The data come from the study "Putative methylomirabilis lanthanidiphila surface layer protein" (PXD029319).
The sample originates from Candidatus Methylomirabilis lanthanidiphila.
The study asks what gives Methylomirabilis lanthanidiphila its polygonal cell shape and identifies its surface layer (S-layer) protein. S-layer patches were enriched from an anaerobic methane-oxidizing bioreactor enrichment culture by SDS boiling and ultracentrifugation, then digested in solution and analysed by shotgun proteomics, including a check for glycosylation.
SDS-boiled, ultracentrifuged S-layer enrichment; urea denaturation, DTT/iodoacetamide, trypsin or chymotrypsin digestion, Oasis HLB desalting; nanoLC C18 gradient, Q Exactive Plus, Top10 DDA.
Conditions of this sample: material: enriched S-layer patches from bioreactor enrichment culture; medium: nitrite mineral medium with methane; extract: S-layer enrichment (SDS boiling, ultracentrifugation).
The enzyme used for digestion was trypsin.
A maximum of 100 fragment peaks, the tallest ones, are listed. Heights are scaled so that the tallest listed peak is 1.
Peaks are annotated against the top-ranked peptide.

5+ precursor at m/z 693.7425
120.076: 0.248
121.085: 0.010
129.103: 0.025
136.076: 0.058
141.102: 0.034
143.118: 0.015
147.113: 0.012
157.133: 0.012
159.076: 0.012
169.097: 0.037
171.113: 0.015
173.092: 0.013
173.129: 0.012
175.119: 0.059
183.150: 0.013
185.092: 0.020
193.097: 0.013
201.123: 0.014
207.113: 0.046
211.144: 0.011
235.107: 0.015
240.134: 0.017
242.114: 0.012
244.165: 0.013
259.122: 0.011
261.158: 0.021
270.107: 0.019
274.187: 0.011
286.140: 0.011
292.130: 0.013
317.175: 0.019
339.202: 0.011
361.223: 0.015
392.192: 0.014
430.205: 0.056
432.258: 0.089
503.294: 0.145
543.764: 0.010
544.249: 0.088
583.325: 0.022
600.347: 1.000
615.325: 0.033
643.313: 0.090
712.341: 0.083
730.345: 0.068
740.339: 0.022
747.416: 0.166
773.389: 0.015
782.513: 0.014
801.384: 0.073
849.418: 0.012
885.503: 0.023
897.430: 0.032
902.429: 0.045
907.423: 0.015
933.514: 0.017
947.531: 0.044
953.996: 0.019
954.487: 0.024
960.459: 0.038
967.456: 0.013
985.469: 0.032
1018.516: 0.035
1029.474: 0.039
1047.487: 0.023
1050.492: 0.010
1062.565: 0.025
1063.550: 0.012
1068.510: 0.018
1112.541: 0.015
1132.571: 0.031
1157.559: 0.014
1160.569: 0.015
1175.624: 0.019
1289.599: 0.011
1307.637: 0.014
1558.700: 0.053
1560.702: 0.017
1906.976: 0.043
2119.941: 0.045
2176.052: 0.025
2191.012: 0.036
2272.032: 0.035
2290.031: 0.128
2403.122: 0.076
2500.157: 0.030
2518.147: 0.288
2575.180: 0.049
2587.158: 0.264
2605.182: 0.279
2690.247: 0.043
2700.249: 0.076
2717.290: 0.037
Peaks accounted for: none made
Likeliest peptide: unidentified
Precursor neutral mass: 3463.676 Da